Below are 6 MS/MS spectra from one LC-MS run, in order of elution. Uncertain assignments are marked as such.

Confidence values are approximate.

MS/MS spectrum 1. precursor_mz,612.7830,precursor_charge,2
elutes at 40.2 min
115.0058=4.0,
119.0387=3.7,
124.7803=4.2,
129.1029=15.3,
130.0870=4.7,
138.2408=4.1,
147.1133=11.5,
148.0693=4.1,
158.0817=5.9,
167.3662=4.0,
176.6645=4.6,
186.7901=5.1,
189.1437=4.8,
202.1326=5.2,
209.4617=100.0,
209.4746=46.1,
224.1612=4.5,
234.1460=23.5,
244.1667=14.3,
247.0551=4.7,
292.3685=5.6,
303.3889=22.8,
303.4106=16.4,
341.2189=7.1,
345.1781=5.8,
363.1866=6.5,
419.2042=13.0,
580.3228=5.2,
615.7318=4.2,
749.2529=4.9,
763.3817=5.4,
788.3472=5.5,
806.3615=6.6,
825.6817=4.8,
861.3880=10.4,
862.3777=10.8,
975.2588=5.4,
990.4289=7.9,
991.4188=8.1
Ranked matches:
  QQQENAYESK	0.50
Ions assigned:
| m/z | ion |
|---|---|
| 129.1029 | y1-H2O |
| 130.0870 | y1-NH3 |
| 147.1133 | y1 |
| 234.1460 | y2 |
| 345.1781 | y3-H2O |
| 363.1866 | y3 |
| 862.3777 | b7 |
| 991.4188 | b8 |

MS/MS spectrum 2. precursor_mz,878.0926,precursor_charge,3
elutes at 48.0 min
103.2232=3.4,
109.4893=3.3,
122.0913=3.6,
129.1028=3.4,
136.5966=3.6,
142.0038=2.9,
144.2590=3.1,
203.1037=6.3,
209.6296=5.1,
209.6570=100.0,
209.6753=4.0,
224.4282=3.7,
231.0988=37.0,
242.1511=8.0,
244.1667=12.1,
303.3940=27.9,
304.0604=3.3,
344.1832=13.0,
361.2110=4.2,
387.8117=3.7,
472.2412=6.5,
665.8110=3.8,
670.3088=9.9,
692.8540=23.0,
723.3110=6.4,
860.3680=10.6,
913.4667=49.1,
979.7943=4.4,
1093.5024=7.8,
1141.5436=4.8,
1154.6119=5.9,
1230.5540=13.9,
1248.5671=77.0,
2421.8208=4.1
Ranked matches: no peptide assigned

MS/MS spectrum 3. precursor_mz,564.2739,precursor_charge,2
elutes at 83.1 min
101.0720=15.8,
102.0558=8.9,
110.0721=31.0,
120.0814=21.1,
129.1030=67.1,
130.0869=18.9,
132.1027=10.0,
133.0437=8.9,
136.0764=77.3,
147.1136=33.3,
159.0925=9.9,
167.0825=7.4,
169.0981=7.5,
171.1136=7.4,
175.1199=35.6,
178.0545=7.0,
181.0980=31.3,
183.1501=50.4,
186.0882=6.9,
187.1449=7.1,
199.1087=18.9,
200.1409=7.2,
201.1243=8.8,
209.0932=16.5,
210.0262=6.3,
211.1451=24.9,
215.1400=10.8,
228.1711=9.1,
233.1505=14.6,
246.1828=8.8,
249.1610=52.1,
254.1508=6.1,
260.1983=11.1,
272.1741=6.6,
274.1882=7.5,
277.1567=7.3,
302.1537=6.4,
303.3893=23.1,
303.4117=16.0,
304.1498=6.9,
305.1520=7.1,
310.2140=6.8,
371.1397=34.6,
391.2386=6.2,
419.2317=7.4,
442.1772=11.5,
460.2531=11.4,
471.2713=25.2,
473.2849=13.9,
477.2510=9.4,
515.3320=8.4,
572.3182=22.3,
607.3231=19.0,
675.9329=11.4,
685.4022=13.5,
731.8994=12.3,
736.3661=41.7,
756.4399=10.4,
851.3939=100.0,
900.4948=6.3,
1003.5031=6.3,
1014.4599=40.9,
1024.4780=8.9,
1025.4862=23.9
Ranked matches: no reliable match

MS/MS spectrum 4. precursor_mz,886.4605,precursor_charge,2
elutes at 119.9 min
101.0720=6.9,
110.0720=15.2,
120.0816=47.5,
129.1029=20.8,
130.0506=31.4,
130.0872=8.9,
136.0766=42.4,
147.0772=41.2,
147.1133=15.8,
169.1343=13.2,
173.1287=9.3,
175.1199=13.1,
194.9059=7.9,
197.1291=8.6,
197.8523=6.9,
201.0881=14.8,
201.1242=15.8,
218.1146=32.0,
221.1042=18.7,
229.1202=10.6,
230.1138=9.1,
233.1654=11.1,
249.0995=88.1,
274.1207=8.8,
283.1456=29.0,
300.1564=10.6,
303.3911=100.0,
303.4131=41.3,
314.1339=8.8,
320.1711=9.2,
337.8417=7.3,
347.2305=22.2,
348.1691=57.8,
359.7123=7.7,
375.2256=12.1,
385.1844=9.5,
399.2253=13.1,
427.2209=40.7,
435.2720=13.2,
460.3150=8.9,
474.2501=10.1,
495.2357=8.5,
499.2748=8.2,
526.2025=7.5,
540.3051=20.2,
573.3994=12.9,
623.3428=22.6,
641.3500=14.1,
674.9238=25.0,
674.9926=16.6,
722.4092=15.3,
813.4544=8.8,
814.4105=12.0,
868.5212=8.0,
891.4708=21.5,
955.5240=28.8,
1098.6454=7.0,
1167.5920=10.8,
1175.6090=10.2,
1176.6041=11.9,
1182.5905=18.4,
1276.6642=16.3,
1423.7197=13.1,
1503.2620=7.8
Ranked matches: unknown

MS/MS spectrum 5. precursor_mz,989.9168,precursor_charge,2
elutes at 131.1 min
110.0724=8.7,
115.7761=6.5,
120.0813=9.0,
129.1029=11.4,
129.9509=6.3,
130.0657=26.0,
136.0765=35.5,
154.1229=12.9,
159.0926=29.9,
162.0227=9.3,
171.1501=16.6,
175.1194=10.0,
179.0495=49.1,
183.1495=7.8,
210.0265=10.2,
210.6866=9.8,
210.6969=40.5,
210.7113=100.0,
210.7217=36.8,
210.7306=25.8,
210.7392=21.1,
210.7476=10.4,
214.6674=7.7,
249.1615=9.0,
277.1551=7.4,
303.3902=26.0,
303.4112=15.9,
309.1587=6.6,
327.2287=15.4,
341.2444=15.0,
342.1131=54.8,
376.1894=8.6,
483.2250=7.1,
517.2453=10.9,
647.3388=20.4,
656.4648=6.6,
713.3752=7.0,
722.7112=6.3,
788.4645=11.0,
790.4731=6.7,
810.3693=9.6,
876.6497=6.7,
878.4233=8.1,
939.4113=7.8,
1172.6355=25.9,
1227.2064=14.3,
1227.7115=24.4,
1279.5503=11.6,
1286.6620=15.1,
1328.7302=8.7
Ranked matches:
  KEC(cam)VSWSEWSWTAYC(cam)	0.80
Ions assigned:
| m/z | ion |
|---|---|
| 136.0765 | Y immonium |
| 159.0926 | W immonium |
| 179.0495 | y1 |
| 342.1131 | y2 |
| 517.2453 | b4 |
| 1279.5503 | b10 |

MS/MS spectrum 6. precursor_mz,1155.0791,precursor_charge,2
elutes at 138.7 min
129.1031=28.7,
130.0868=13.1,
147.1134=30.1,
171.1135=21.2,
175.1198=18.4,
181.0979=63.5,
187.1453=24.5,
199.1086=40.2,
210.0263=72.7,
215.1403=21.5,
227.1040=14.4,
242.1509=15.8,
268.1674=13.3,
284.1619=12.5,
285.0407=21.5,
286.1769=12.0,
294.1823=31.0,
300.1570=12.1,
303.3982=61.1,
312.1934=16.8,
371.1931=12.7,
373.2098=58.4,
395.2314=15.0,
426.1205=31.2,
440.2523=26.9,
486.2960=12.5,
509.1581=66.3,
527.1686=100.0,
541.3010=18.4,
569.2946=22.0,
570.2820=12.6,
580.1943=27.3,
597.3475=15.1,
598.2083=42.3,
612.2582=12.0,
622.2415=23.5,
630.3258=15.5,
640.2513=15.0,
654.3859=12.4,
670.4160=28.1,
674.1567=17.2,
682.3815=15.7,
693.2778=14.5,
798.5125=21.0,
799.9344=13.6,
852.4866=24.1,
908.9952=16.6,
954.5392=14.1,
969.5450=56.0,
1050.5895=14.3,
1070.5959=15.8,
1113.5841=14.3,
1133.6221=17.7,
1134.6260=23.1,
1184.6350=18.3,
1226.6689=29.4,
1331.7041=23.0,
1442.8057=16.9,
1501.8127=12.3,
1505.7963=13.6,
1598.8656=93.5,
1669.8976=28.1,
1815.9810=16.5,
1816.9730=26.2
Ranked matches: unknown

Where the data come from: organism=Drosophila melanogaster. Digested with trypsin. MS/MS fragmentation: HCD.